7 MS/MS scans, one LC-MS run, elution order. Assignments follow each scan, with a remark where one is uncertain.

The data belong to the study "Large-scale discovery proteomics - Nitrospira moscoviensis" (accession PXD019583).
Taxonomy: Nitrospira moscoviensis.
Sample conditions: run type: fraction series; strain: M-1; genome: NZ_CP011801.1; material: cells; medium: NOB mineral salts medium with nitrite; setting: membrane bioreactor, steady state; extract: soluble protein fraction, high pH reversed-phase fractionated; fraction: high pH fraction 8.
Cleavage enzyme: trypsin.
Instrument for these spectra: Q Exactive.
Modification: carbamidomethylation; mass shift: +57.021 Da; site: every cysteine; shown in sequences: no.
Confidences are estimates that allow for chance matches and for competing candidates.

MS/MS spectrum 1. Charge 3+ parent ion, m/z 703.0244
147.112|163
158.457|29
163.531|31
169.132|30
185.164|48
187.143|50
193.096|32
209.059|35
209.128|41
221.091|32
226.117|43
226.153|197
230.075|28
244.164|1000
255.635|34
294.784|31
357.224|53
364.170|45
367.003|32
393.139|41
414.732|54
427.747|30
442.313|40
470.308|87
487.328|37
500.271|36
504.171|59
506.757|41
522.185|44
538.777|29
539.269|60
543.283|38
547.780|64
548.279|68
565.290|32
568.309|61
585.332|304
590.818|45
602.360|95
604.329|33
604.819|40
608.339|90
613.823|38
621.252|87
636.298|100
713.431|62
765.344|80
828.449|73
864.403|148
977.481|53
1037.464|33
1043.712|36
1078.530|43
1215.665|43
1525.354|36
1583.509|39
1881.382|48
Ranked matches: {"RVTIDKDNSTIVEGYGDPK": "high, 99%"}
PTMs: none | Molecular formula: C90H147N25O33 | Share of listed intensity explained: 63% | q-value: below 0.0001 | Order not fixed by the main ion series: R1-T3, N8-S9, G14-D17
Assignments:
* 147.11 = y1+
* 193.10 = internal-GY-CO
* 221.09 = internal-GY
* 226.15 = y2-H2O+
* 230.08 = internal-DN
* 244.16 = y2+
* 357.22 = b3+
* 393.14 = internal-GYGD
* 414.73 = b7++
* 442.31 = a4+
* 470.31 = b4+
* 506.76 = b9-NH3++
* 568.31 = b5-NH3+
* 585.33 = b5+
* 613.82 = b11-NH3++
* 636.30 = y6+
* 713.43 = b6+
* 765.34 = y7+
* 828.45 = b7+
* 864.40 = y8+
* 977.48 = y9+
* 1078.53 = y10+

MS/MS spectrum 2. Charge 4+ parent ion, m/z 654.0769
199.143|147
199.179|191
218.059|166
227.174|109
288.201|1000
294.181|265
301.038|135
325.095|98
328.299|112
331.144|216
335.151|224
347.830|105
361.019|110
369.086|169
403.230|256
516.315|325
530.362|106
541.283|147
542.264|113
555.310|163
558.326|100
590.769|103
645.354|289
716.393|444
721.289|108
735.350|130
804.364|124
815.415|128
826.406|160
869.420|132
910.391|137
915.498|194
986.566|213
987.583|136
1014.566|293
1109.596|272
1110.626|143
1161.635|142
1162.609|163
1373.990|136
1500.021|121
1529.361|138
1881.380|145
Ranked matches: {"CGIEIEKHHHEVATAGQAEIDIR": "fairly high, 90%"}
PTMs: only the fixed ones | Molecular formula: C110H177N35O37S | Share of listed intensity explained: 36% | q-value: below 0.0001 | Order not fixed by the main ion series: C1-G2, E4-V12, A13-Q17, I22-R23
Assignments:
* 218.06 = b2+
* 288.20 = y2+
* 331.14 = b3+
* 403.23 = y3+
* 516.32 = y4+
* 645.35 = y5+
* 716.39 = y6+
* 735.35 = b12++
* 815.42 = y15-NH3++

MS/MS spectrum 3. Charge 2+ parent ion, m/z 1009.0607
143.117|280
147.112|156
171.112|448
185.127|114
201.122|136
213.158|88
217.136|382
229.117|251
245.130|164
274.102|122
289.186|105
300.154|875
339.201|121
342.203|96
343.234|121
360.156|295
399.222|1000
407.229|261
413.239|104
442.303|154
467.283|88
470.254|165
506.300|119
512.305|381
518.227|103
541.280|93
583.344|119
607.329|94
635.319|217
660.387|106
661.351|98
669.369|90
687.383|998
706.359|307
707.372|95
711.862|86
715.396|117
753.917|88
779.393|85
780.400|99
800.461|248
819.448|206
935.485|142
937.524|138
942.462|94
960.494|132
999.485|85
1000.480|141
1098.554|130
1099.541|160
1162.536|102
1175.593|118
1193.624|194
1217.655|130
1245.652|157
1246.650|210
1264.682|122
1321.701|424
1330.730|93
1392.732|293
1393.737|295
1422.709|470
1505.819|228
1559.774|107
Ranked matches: {"GIEVIIAGAGGAAHLPGMLAAK": "high, 99%"}
PTMs: none | Molecular formula: C90H153N25O25S | Share of listed intensity explained: 55% | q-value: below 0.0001 | Order not fixed by the main ion series: G1-I2, G10-A13, P16-L19
Assignments:
* 143.12 = a2+
* 147.11 = y1+
* 171.11 = b2+
* 185.13 = internal-IA
* 201.12 = y2-NH3+
* 213.16 = internal-VI
* 229.12 = internal-EV
* 289.19 = y3+
* 300.15 = b3+
* 342.20 = internal-IEV
* 399.22 = b4+
* 512.31 = b5+
* 541.28 = internal-PGMLAA
* 661.35 = y15++
* 687.38 = y7+
* 800.46 = y8+
* 937.52 = y9+
* 1193.62 = y13+
* 1217.66 = b14+
* 1264.68 = y14+
* 1321.70 = y15+
* 1330.73 = b15+
* 1392.73 = y16+
* 1393.74 = y16+ 13C
* 1505.82 = y17+
Probable second peptide in the scan: MLDASSTFYGYSADVM[+15.9949]LK, charge 2, m/z 1007.95; its peaks: b2+ 245.13, b3+ 360.16, y3+ 407.23, y4+ 506.30, b5+ 518.23, y7+ 779.39, y10+ 1162.54

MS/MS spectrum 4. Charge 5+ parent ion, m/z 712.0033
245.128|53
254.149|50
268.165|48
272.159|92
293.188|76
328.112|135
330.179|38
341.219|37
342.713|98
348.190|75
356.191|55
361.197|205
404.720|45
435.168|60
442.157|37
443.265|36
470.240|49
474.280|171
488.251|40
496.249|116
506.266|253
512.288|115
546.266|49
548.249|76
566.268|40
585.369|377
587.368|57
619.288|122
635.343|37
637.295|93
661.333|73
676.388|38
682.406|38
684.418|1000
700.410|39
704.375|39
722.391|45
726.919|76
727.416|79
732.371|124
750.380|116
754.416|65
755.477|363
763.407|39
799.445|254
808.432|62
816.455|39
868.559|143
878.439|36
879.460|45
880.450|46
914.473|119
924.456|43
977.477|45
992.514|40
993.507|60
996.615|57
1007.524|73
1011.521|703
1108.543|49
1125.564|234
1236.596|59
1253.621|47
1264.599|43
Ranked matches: {"LVEAIIKPFKLDEVKDALLEIGIQGM[+15.9949]TVTEVK": "low, 60%"}
Assignments:
* 330.18 = y6-NH3++
* 496.25 = y9-NH3++
* 676.39 = y6+
* 684.42 = b12++
* 880.45 = y8+

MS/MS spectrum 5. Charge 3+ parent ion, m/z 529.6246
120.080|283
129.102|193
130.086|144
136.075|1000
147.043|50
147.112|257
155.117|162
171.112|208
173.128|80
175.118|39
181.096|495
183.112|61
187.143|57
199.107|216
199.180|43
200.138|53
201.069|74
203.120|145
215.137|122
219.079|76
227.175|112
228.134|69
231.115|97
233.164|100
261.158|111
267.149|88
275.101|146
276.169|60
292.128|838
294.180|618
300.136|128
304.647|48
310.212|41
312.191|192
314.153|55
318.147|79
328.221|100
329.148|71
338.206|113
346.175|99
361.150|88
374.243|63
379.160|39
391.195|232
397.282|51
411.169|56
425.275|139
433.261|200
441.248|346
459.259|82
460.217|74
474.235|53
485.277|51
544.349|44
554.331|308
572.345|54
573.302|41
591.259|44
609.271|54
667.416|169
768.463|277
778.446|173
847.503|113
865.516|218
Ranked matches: {"YQVMSIPTILFFK": "high, 99%"}
PTMs: none | Molecular formula: C78H119N15O18S | Share of listed intensity explained: 84% | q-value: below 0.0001 | Order not fixed by the main ion series: Y1-Q2, M4-S5
Assignments:
* 120.08 = imm(F)
* 129.10 = y1-H2O+
* 130.09 = y1-NH3+
* 136.08 = imm(Y)
* 147.11 = y1+
* 171.11 = internal-PT-CO
* 181.10 = internal-PT-H2O
* 187.14 = internal-TI-CO
* 199.11 = internal-PT
* 199.18 = internal-IL-CO
* 200.14 = internal-QV-CO
* 201.07 = internal-MS-H2O
* 203.12 = internal-VM-CO
* 215.14 = internal-TI
* 219.08 = internal-MS
* 227.18 = internal-IL
* 228.13 = internal-QV
* 231.12 = internal-VM
* 233.16 = internal-LF-CO
* 261.16 = internal-LF
* 275.10 = b2-NH3+
* 276.17 = y2-H2O+
* 292.13 = b2+
* 294.18 = y2+
* 300.14 = internal-VMS-H2O
* 310.21 = internal-TIL-H2O
* 312.19 = internal-IPT
* 318.15 = internal-VMS
* 328.22 = internal-TIL
* 374.24 = internal-ILF
* 391.20 = b3+
* 425.28 = internal-IPTI
* 433.26 = y7++
* 441.25 = y3+
* 554.33 = y4+
* 572.35 = internal-PTILF
* 591.26 = b5-H2O+
* 609.27 = b5+
* 667.42 = y5+
* 768.46 = y6+
* 847.50 = y7-H2O+
* 865.52 = y7+

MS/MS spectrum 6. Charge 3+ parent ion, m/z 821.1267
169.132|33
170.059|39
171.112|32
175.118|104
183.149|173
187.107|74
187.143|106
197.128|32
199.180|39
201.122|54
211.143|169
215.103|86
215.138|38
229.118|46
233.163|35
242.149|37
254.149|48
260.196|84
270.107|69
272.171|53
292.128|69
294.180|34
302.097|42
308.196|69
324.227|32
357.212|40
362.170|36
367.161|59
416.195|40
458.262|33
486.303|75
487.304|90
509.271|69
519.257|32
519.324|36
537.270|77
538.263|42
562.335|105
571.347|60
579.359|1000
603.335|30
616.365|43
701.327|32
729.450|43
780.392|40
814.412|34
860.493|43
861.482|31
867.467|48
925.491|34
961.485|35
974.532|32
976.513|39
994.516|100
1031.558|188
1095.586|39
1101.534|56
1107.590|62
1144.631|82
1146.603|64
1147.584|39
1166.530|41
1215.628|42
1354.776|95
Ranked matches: {"TLKDLPGPDGLPLLGNMLQLDLK": "high, 99%"}
PTMs: none | Molecular formula: C111H189N27O33S | Share of listed intensity explained: 28% | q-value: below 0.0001 | Order not fixed by the main ion series: T1-L2, K3-D4, P6-G10, P12-L13, Q19-D21, L22-K23
Assignments:
* 187.14 = a2+
* 197.13 = b2-H2O+
* 215.14 = b2+
* 260.20 = y2+
* 270.11 = internal-GPD
* 324.23 = internal-LPL
* 357.21 = y3-H2O+
* 367.16 = internal-PGPD
* 416.20 = internal-LGNM
* 458.26 = b4+
* 571.35 = b5+
* 616.37 = y5+
* 729.45 = y6+
* 860.49 = y7+
* 974.53 = y8+
* 976.51 = b10-H2O+
* 994.52 = b10+
* 1031.56 = y9+
* 1107.59 = b11+
* 1144.63 = y10+
* 1354.78 = y12+

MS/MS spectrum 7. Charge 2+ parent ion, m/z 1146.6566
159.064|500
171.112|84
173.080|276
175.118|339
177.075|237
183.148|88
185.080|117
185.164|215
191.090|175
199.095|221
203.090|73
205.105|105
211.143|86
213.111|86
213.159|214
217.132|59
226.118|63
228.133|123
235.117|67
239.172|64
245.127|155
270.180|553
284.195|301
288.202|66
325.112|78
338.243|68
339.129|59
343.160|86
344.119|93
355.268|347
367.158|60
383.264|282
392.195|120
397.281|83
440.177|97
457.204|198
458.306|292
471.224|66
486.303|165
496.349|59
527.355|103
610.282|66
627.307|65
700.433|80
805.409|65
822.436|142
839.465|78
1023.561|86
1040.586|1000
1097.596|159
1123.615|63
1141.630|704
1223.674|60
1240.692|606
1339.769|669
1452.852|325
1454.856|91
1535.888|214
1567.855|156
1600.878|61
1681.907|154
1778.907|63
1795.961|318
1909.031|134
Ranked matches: {"VIGILNNDIVVTPGWLEGLLR via the M+1 peak": "fairly high, 90%"}
PTMs: none | Molecular formula: C106H175N27O29 | Share of listed intensity explained: 65% | Order not fixed by the main ion series: V1-I2, N7-D8, P13-W15, L16-E17, G18-L19
Assignments:
* 171.11 = internal-IG
* 175.12 = y1+
* 185.16 = a2+
* 213.16 = b2+
* 228.13 = internal-LN
* 270.18 = b3+
* 284.20 = internal-IGI
* 288.20 = y2+
* 343.16 = internal-NDI
* 344.12 = internal-NND
* 355.27 = a4+
* 383.26 = b4+
* 397.28 = internal-IGIL
* 457.20 = internal-LNND
* 458.31 = y4+
* 496.35 = b5+
* 700.43 = y6+
* 822.44 = b8-NH3+
* 839.47 = b8+
* 1023.56 = y9-NH3+
* 1040.59 = y9+
* 1123.62 = y10-H2O+
* 1141.63 = y10+
* 1223.67 = y11-NH3+
* 1240.69 = y11+
* 1339.77 = y12+
* 1452.85 = y13+
* 1681.91 = y15+
* 1795.96 = y16+
* 1909.03 = y17+